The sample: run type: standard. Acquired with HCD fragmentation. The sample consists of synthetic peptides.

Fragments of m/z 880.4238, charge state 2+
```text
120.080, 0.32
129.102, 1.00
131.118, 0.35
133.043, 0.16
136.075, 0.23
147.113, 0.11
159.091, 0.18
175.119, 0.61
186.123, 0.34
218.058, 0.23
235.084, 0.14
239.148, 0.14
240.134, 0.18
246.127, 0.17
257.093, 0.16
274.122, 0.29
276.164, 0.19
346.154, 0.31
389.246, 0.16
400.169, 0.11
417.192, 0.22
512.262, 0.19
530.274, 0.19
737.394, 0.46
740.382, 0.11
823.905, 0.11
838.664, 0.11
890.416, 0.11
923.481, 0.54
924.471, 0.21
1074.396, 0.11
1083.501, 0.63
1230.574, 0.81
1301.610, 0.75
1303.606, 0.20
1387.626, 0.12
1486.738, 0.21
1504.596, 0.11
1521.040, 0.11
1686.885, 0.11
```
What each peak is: {"175.12": "y1", "276.16": "y2", "389.25": "y3", "737.39": "y6", "923.48": "y7", "1083.50": "y8", "1230.57": "y9", "1301.61": "y10", "1486.74": "y12", "274.12": "b2", "530.27": "b5", "512.26": "b5-H2O", "246.13": "a2", "186.12": "internal-GK", "218.06": "internal-C[+57.0215]G", "346.15": "internal-C[+57.0215]GK", "417.19": "internal-C[+57.0215]GKA", "120.08": "Imm-F", "133.04": "Imm-C(cam)", "136.08": "Imm-Y", "159.09": "Imm-W"}
Possible identities: {"IC[+57.0215]GKAFC[+57.0215]WGYQLTR": "high, 99%"}
Modified residues: carbamidomethylation on C2 and carbamidomethylation on C7 | Formula: C79H118N22O20S2 | Share of listed intensity explained: 67% | Bonds covered: 9 of 13 | Measured neutral mass: 1758.833 Da